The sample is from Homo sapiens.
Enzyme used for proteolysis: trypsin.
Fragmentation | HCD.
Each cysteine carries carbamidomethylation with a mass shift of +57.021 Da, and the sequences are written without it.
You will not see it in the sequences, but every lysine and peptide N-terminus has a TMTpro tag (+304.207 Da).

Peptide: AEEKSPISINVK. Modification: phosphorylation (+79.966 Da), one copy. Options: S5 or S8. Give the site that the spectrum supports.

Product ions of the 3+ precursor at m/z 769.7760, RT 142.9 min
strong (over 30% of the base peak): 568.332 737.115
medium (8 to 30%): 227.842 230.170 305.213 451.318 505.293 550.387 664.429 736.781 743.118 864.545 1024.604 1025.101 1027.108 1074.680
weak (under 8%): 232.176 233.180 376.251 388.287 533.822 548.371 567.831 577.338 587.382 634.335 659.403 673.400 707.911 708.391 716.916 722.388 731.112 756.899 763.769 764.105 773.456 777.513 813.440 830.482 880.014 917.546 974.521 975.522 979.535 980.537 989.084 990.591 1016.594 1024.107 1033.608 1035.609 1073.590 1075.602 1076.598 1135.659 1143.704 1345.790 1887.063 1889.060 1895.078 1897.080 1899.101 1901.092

With the modification at S5, the peptide reads AEEKS[+79.9663]PISINVK. What is seen for b7(2+) at 722.388, y5 at 864.545 and y7 at 1074.680 fits S5 and does not fit S8.

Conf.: secure, 99%
Fragment assignments:
451.318,y1
550.387,y2
664.429,y3
777.513,y4
864.545,y5
1074.680,y7
376.251,b1
505.293,b2
634.335,b3
533.822,b4(2+)
722.388,b7(2+)
1143.704,y8-98
917.546,y11-98(2+)
1135.659,b5-98
568.332,b5-98(2+)
1345.790,b7-98
673.400,b7-98(2+)
716.916,b8-98(2+)
756.899,b8-18(2+)
773.456,b9-98(2+)
813.440,b9-18(2+)
830.482,b10-98(2+)
880.014,b11-98(2+)
737.115,precursor-98(3+)
763.769,precursor-18(3+)
764.105,precursor-17(3+)
305.213,tag ion